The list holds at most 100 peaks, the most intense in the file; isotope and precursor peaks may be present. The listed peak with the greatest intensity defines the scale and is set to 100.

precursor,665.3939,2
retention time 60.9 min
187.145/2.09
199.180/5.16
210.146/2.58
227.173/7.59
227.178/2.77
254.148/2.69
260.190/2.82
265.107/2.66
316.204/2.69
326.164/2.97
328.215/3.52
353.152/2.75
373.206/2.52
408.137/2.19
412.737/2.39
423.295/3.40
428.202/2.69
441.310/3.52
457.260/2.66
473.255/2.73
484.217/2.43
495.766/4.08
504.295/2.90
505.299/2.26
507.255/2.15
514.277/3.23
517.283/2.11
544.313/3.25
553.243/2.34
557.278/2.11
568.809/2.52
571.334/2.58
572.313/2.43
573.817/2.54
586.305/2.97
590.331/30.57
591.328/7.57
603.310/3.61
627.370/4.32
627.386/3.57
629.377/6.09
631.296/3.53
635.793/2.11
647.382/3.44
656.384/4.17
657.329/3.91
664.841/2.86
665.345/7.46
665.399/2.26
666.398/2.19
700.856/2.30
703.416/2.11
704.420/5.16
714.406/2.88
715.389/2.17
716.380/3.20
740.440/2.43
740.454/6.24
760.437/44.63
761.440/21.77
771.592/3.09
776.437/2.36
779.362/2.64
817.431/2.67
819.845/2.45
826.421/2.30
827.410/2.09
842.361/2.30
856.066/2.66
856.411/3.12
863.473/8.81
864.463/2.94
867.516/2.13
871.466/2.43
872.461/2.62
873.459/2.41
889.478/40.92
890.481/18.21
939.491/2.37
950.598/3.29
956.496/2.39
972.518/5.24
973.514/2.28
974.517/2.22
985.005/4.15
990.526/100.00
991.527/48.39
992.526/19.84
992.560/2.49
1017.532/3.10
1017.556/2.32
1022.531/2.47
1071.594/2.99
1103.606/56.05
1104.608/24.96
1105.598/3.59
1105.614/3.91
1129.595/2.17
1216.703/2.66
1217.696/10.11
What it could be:
- LLITEGISGWLK (confidence 99%)
Molecular formula: C63H104N14O17 | Calculated mass: 1328.7704 Da | Protein match: Cephalosporin hydroxylase (NEF87_004332, A0ABY6HX05) | Position in protein: 230-241 | Protein's organism: Candidatus Lokiarchaeum | Observed mass: 1328.773 Da | Order not fixed by the main ion series: S8-K12
Peak labels: 990.526 -> y9 | 1103.606 -> y10 | 991.527 -> y9 iso1 | 760.437 -> y7 | 889.478 -> y8 | 590.331 -> y5 | 1104.608 -> y10 iso1 | 761.440 -> y7 iso1 | 992.526 -> y9 iso2 | 890.481 -> y8 iso1 | 227.173 -> b2 | 740.454 -> b7 | 972.518 -> y9-H2O | 199.180 -> a2 | 627.370 -> b6 | 656.384 -> prec-H2O(2+) | 495.766 -> y9(2+) | 1105.614 -> y10 iso2 | 441.310 -> b4 | 423.295 -> b4-H2O | 227.178 -> internal LI | 1216.703 -> y11 | 872.461 -> y8-NH3 | 572.313 -> y5-H2O | 871.466 -> y8-H2O | 873.459 -> y8-NH3 iso1 | 973.514 -> y9-H2O iso1 | 974.517 -> y9-H2O iso2 | 703.416 -> y6

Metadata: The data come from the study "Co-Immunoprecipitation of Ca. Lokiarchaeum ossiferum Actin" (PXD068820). The biological source of the sample is Candidatus Lokiarchaeum ossiferum. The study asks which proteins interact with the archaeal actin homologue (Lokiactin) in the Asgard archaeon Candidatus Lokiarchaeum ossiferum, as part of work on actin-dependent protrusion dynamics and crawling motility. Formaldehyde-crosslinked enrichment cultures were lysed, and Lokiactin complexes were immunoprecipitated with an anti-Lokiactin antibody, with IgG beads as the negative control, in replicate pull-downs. Experimental condition: material: formaldehyde-crosslinked cell lysate; treatment: anti-Lokiactin antibody pull-down; extract: immunoprecipitation, on-bead digest. The proteins underwent trypsin digestion. The measurements were made on timsTOF HT.